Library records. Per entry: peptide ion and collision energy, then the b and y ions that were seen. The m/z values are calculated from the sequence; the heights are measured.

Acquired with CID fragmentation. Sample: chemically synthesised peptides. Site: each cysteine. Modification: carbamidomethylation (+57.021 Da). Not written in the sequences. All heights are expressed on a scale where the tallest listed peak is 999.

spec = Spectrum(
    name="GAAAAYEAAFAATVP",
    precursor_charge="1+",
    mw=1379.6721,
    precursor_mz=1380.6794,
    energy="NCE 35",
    peak_list=[
    (458.261,3,"y5"),
    (505.241,2,"b6"),
    (676.366,1,"y7"),
    (705.320,3,"b8"),
    (776.357,11,"b9"),
    (923.426,32,"b10"),
    (994.463,54,"b11"),
    (1065.500,233,"b12"),
    (1110.547,8,"y11"),
    (1166.548,98,"b13"),
    (1252.621,4,"y13"),
    (1265.616,999,"b14")
]
)

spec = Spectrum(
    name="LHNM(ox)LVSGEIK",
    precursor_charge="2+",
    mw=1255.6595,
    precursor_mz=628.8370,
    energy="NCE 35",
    peak_list=[
    (251.150,471,"b2"),
    (260.197,120,"y2"),
    (267.150,2,"y5^2+"),
    (313.160,1,"b5^2+"),
    (365.193,62,"b3"),
    (373.226,7,"y7^2+"),
    (389.239,10,"y3"),
    (434.721,1,"b8^2+"),
    (446.261,68,"y4"),
    (499.242,22,"b9^2+"),
    (512.229,37,"b4"),
    (533.293,247,"y5"),
    (555.784,7,"b10^2+"),
    (572.295,577,"y10^2+"),
    (632.361,15,"y6"),
    (724.381,170,"b6"),
    (745.445,70,"y7"),
    (811.413,49,"b7"),
    (868.435,17,"b8"),
    (892.481,124,"y8"),
    (997.477,297,"b9"),
    (1006.524,999,"y9"),
    (1110.561,131,"b10"),
    (1143.583,2,"y10")
]
)

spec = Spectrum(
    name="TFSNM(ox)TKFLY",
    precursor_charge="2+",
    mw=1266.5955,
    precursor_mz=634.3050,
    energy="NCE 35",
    peak_list=[
    (182.081,78,"y1"),
    (249.123,133,"b2"),
    (295.165,275,"y2"),
    (336.155,18,"b3"),
    (336.192,18,"y5^2+"),
    (442.234,108,"y3"),
    (450.198,28,"b4"),
    (466.731,14,"y7^2+"),
    (487.226,259,"b8^2+"),
    (510.247,138,"y8^2+"),
    (543.768,999,"b9^2+"),
    (570.329,82,"y4"),
    (583.781,27,"y9^2+"),
    (597.234,73,"b5"),
    (671.376,68,"y5"),
    (698.281,70,"b6"),
    (818.412,38,"y6"),
    (826.376,234,"b7"),
    (932.455,52,"y7"),
    (973.445,490,"b8"),
    (1019.487,389,"y8"),
    (1086.529,639,"b9"),
    (1166.555,2,"y9")
]
)

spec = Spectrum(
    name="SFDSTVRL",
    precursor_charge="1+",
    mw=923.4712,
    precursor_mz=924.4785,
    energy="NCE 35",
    peak_list=[
    (288.203,8,"y2"),
    (350.135,27,"b3"),
    (387.271,16,"y3"),
    (437.167,7,"b4"),
    (488.319,20,"y4"),
    (538.214,14,"b5"),
    (575.351,999,"y5"),
    (637.283,16,"b6"),
    (690.378,42,"y6"),
    (793.384,203,"b7"),
    (837.446,6,"y7")
]
)

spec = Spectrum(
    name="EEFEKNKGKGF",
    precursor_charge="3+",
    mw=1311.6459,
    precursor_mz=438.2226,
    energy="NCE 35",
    peak_list=[
    (166.086,90,"y1"),
    (223.108,42,"y2"),
    (259.092,116,"b2"),
    (268.663,41,"y5^2+"),
    (325.685,129,"y6^2+"),
    (332.153,1,"b5^2+"),
    (351.203,7,"y3"),
    (389.732,884,"y7^2+"),
    (406.161,34,"b3"),
    (408.224,265,"y4"),
    (453.222,10,"b7^2+"),
    (454.253,207,"y8^2+"),
    (527.788,832,"y9^2+"),
    (535.203,25,"b4"),
    (545.780,39,"b9^2+"),
    (574.291,999,"b10^2+"),
    (592.309,80,"y10^2+"),
    (650.362,19,"y6"),
    (663.298,14,"b5"),
    (777.341,8,"b6"),
    (778.457,7,"y7")
]
)

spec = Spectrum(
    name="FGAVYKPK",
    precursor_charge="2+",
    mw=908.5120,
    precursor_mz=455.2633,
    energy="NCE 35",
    peak_list=[
    (147.113,9,"y1"),
    (205.097,391,"b2"),
    (244.166,124,"y2"),
    (268.166,2,"y4^2+"),
    (276.134,483,"b3"),
    (317.700,19,"y5^2+"),
    (353.218,271,"y6^2+"),
    (372.261,114,"y3"),
    (375.203,169,"b4"),
    (381.729,236,"y7^2+"),
    (535.324,999,"y4"),
    (538.266,74,"b5"),
    (634.392,521,"y5"),
    (666.361,39,"b6"),
    (705.429,344,"y6"),
    (762.451,236,"y7"),
    (763.414,100,"b7")
]
)

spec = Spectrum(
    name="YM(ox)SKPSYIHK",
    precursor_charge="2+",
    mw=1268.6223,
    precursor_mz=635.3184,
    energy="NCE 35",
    peak_list=[
    (284.172,140,"y2"),
    (311.106,328,"b2"),
    (312.147,51,"b5^2+"),
    (324.179,4,"y5^2+"),
    (397.256,35,"y3"),
    (398.138,165,"b3"),
    (437.194,17,"b7^2+"),
    (480.269,52,"y8^2+"),
    (526.233,107,"b4"),
    (553.787,229,"y9^2+"),
    (560.319,51,"y4"),
    (562.266,660,"b9^2+"),
    (623.286,9,"b5"),
    (647.351,51,"y5"),
    (710.318,10,"b6"),
    (744.404,999,"y6"),
    (872.499,151,"y7"),
    (873.381,110,"b7"),
    (959.531,453,"y8"),
    (986.465,320,"b8"),
    (1106.566,4,"y9"),
    (1123.524,172,"b9")
]
)

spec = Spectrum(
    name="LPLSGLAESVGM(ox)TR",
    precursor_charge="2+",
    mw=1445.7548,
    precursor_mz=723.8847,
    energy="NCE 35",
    peak_list=[
    (211.144,31,"b2"),
    (276.167,49,"y2"),
    (324.228,78,"b3"),
    (398.187,58,"y7^2+"),
    (411.260,96,"b4"),
    (423.202,98,"y3"),
    (433.705,122,"y8^2+"),
    (468.282,202,"b5"),
    (480.223,359,"y4"),
    (490.247,91,"y9^2+"),
    (518.758,55,"y10^2+"),
    (562.274,90,"y11^2+"),
    (579.292,521,"y5"),
    (581.366,453,"b6"),
    (618.816,172,"y12^2+"),
    (652.403,537,"b7"),
    (666.324,782,"y6"),
    (667.343,999,"y13^2+"),
    (795.367,802,"y7"),
    (866.404,923,"y8"),
    (868.477,245,"b9"),
    (967.546,155,"b10"),
    (979.488,259,"y9"),
    (1036.509,444,"y10"),
    (1123.541,530,"y11"),
    (1171.603,87,"b12"),
    (1236.625,215,"y12"),
    (1272.650,32,"b13"),
    (1333.678,34,"y13")
]
)

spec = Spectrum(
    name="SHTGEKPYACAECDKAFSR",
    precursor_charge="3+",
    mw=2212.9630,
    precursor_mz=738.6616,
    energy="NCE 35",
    peak_list=[
    (225.098,59,"b2"),
    (240.632,5,"y4^2+"),
    (262.151,55,"y2"),
    (304.679,10,"y5^2+"),
    (326.146,58,"b3"),
    (362.193,17,"y6^2+"),
    (369.182,19,"b7^2+"),
    (383.167,14,"b4"),
    (409.219,62,"y3"),
    (442.208,19,"y7^2+"),
    (480.257,98,"y4"),
    (486.233,13,"b9^2+"),
    (512.210,107,"b5"),
    (542.248,79,"y9^2+"),
    (566.248,126,"b10^2+"),
    (601.767,43,"b11^2+"),
    (608.352,206,"y5"),
    (622.263,65,"y10^2+"),
    (640.305,86,"b6"),
    (657.782,221,"y11^2+"),
    (666.288,150,"b12^2+"),
    (723.378,385,"y6"),
    (746.303,15,"b13^2+"),
    (787.840,255,"y13^2+"),
    (803.817,71,"b14^2+"),
    (851.887,242,"y14^2+"),
    (867.864,71,"b15^2+"),
    (883.409,103,"y7"),
    (900.421,36,"b8"),
    (903.383,117,"b16^2+"),
    (916.409,132,"y15^2+"),
    (944.919,580,"y16^2+"),
    (971.458,27,"b9"),
    (995.443,999,"y17^2+"),
    (1012.452,37,"y8"),
    (1020.433,63,"b18^2+"),
    (1063.973,19,"y18^2+"),
    (1083.489,55,"y9"),
    (1131.489,20,"b10"),
    (1243.519,37,"y10"),
    (1314.557,13,"y11"),
    (1477.620,4,"y12"),
    (1574.673,41,"y13")
]
)

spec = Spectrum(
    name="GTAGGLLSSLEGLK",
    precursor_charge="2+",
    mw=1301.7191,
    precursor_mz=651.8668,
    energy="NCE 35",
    peak_list=[
    (230.114,2,"b3"),
    (260.197,14,"y2"),
    (287.135,23,"b4"),
    (317.218,117,"y3"),
    (344.156,22,"b5"),
    (367.208,11,"y7^2+"),
    (423.750,10,"y8^2+"),
    (446.261,112,"y4"),
    (457.241,102,"b6"),
    (480.292,10,"y9^2+"),
    (537.314,78,"y11^2+"),
    (559.345,125,"y5"),
    (570.325,255,"b7"),
    (572.832,155,"y12^2+"),
    (623.356,67,"y13^2+"),
    (646.377,220,"y6"),
    (657.357,8,"b8"),
    (733.409,999,"y7"),
    (744.389,41,"b9"),
    (846.493,835,"y8"),
    (857.473,74,"b10"),
    (959.577,129,"y9"),
    (986.515,103,"b11"),
    (1016.599,127,"y10"),
    (1043.537,16,"b12"),
    (1073.620,144,"y11"),
    (1144.657,26,"y12"),
    (1156.621,140,"b13")
]
)

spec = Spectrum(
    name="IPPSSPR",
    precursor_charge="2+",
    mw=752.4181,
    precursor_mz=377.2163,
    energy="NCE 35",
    peak_list=[
    (175.119,19,"y1"),
    (211.144,364,"b2"),
    (272.148,111,"y5^2+"),
    (272.172,111,"y2"),
    (308.197,17,"b3"),
    (320.674,902,"y6^2+"),
    (359.204,126,"y3"),
    (395.229,19,"b4"),
    (446.236,24,"y4"),
    (482.261,5,"b5"),
    (543.289,999,"y5"),
    (579.314,3,"b6"),
    (640.341,17,"y6")
]
)

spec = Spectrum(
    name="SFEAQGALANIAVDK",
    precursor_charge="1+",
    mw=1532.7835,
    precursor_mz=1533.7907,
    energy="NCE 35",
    peak_list=[
    (432.245,36,"y4"),
    (435.187,21,"b4"),
    (545.329,123,"y5"),
    (563.246,29,"b5"),
    (659.372,566,"y6"),
    (691.305,138,"b7"),
    (730.409,449,"y7"),
    (804.389,243,"b8"),
    (843.493,413,"y8"),
    (875.426,236,"b9"),
    (914.531,93,"y9"),
    (971.552,739,"y10"),
    (989.469,164,"b10"),
    (1099.611,102,"y11"),
    (1102.553,999,"b11"),
    (1170.648,518,"y12"),
    (1173.590,355,"b12"),
    (1272.658,317,"b13"),
    (1299.690,121,"y13"),
    (1387.685,91,"b14")
]
)

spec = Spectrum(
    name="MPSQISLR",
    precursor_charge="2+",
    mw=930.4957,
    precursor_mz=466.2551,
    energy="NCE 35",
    peak_list=[
    (175.119,28,"y1"),
    (229.101,93,"b2"),
    (288.203,27,"y2"),
    (308.692,5,"y5^2+"),
    (316.133,34,"b3"),
    (352.208,87,"y6^2+"),
    (375.235,192,"y3"),
    (400.735,999,"y7^2+"),
    (444.191,62,"b4"),
    (488.319,252,"y4"),
    (557.275,62,"b5"),
    (616.378,79,"y5"),
    (644.307,11,"b6"),
    (703.410,345,"y6"),
    (757.391,13,"b7"),
    (800.462,494,"y7")
]
)